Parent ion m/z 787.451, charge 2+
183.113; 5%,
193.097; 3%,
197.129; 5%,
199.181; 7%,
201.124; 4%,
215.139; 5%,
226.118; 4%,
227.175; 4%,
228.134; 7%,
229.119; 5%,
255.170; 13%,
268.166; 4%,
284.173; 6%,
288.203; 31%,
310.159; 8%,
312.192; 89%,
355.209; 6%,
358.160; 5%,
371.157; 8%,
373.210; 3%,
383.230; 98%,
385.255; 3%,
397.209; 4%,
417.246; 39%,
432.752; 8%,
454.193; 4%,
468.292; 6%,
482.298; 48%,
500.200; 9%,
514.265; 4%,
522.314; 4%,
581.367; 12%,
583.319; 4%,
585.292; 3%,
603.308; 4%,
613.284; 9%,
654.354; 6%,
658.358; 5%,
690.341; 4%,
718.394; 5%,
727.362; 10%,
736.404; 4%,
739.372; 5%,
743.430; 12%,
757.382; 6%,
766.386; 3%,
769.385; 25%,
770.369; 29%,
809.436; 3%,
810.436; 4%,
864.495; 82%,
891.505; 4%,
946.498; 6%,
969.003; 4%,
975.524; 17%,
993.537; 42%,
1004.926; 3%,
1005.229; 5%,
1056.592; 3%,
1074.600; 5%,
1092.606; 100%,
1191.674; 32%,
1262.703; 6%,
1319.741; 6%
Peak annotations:
1092.606,y10
383.230,b4
312.192,b3
864.495,y8
482.298,b5
993.537,y9
1191.674,y11
975.524,y9-H2O
255.170,b2
581.367,b6
432.752,y8(2+)
228.134,internal-GAV
654.354,y6
468.292,y4
1319.741,y13
284.173,y2
1262.703,y12
355.209,y3
1074.600,y10-H2O
229.119,internal-VE
201.124,internal-VE-CO
583.319,y5
397.209,internal-PLAD
227.175,a2
Top hit: [Formyl]-LLGAVVEPLADIAHK
Confidence in the match: strong
Modified residues: formylation on the N-terminus
Chemical formula: C72H120N18O21
Intensity explained: 67%
Bond coverage: 11 of 14
Species: Saccharomyces cerevisiae
Measured neutral mass: 1572.887 Da
Stretches of unproven order: L1-L2, P8-L9, H14-K15

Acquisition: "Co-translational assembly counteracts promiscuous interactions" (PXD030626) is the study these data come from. Taxon: Saccharomyces cerevisiae. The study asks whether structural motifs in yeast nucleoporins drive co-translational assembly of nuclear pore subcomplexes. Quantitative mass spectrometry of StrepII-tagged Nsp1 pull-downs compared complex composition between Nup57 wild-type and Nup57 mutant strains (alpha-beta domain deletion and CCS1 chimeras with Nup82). Experimental condition: material: affinity pull-down eluate. The protein sample was treated with trypsin for digestion. Data acquired on Orbitrap Fusion Lumos. Processing: isotope clusters collapsed and converted to charge 1; other peaks left as measured.